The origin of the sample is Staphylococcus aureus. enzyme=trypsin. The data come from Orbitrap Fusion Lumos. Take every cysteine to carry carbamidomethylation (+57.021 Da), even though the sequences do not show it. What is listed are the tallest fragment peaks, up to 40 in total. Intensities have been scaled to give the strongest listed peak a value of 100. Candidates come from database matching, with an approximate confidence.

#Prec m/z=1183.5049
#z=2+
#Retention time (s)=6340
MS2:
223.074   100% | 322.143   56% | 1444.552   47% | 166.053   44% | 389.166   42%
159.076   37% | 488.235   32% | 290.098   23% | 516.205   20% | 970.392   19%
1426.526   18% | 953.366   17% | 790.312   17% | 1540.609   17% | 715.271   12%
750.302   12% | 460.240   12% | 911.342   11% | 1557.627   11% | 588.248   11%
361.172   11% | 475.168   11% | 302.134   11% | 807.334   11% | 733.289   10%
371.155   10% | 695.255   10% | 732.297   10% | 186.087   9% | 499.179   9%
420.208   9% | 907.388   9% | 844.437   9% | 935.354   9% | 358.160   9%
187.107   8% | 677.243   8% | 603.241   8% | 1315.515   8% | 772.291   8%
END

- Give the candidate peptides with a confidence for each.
  NASNESFGYTEDEIVSSDVVGM[Oxidation]
Assignment confidence: high, 99%

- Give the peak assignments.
  - y1, 166.053
- y2, 223.074
- y3, 322.143
- b2, 186.087
- b5, 516.205
- b6, 603.241
- b7, 750.302
- b8, 807.334
- b9, 970.392
- b12, 1315.515
- b13, 1444.552
- b14, 1557.627
- y2-CH4SO, 159.076
- b5-NH3, 499.179
- b7-H2O, 732.297
- b7-NH3, 733.289
- b8-NH3, 790.312
- b9-NH3, 953.366
- b13-H2O, 1426.526
- b14-NH3, 1540.609
- internal VS, 187.107
- internal SSD, 290.098
- internal SDV, 302.134
- internal DEI, 358.160
- internal VSSD, 389.166
- internal TEDE, 475.168

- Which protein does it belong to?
  Glyceraldehyde-3-phosphate dehydrogenase (gapA, P0A038), residues 265 to 286; the same sequence is also encoded elsewhere (other genes: 7).

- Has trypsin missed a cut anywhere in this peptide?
  No.

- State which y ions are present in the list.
  y1, y2 and y3.